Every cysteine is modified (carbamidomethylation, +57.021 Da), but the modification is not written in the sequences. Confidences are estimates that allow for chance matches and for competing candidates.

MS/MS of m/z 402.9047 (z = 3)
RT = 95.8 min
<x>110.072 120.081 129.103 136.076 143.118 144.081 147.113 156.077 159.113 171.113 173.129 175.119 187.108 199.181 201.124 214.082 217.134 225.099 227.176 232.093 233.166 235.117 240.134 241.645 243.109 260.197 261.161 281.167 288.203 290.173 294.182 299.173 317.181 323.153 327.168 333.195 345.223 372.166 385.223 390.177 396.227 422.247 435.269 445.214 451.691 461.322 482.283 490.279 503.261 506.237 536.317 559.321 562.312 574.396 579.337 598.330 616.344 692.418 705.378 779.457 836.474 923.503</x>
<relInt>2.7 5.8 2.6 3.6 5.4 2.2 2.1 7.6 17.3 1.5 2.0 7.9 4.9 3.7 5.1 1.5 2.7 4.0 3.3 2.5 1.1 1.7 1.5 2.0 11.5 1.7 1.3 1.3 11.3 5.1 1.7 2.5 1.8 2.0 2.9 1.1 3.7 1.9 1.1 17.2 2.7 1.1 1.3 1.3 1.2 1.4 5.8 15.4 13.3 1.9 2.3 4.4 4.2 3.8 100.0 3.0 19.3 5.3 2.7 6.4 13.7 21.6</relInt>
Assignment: GLLSGSIPHGLR (99%)
Modified residues: none | Elemental formula: C53H91N17O15 | Theoretical neutral mass: 1205.6881 Da | Precursor error: +3.5 ppm | Intensity explained: 55% | From protein: CobW/P47K family domain-containing protein (BN1205_021350, B6KDS7) | Protein positions: 85-96 | Organism: Toxoplasma gondii | Precursor neutral mass: 1205.692 Da | Residues whose order the peaks leave open: G1-L2
Fragment annotation:
  175.119 y1
  288.203 y2
  345.223 y3
  482.283 y4
  241.645 y4²⁺
  579.337 y5
  290.173 y5²⁺
  692.418 y6
  779.457 y7
  836.474 y8
  923.503 y9
  171.113 b2
  562.312 y5-NH3
  143.118 a2
  173.129 internal LS-CO
  199.181 internal LL-CO
  201.124 internal LS
  214.082 internal SGS-H2O
  227.176 internal LL
  232.093 internal SGS
  235.117 internal PH
  110.072 imm. H

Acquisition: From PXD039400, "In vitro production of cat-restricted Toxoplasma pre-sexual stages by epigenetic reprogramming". The study covers Homo sapiens and Toxoplasma gondii RH. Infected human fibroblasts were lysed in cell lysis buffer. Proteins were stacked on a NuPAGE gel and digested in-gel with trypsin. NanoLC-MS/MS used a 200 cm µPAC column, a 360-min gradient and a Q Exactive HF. Sample conditions: strain: RH AP2XII-1 mAID / AP2XI-2 mAID; material: infected human foreskin fibroblast cells; genotype: AP2XII-1 and AP2XI-2 conditional double knockdown (auxin-inducible degron); treatment: indole-3-acetic acid (AP2 depletion); time: 48 h; medium: DMEM with 10% fetal bovine serum. The protein sample was treated with trypsin for digestion. Mass spectrometer used: Q Exactive HF.